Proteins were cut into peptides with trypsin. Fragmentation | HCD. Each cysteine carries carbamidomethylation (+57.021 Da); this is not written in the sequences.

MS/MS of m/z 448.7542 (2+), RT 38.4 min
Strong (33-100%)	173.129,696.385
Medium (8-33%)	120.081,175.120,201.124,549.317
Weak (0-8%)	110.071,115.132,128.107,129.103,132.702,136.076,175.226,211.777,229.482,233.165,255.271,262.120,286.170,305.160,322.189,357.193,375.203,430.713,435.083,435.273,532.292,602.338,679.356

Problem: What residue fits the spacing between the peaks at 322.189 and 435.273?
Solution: The separation is 113.084, consistent with leucine or isoleucine (L/I) at residue mass 113.084.

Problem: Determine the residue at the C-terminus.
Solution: Arginine, symbol R.

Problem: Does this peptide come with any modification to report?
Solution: None to report.

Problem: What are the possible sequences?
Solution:
#1 SIFNLFR	almost certain, 99%

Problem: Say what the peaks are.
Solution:
ion	m/z
a2+	173.129
y5+	696.385
immonium F	120.081
y4+	549.317
y1+	175.120
b2+	201.124
int FN	262.120
y3+	435.273
y4-NH3+	532.292
y2+	322.189
int IFN	375.203
y5-NH3+	679.356
y2-NH3+	305.160

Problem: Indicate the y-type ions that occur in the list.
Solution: y1, y2, y3, y4 and y5.

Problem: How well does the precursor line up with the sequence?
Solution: The error is +2.5 ppm, given a calculated m/z of 448.7531.

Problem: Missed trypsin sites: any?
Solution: It has none.

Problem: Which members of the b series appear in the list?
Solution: b2.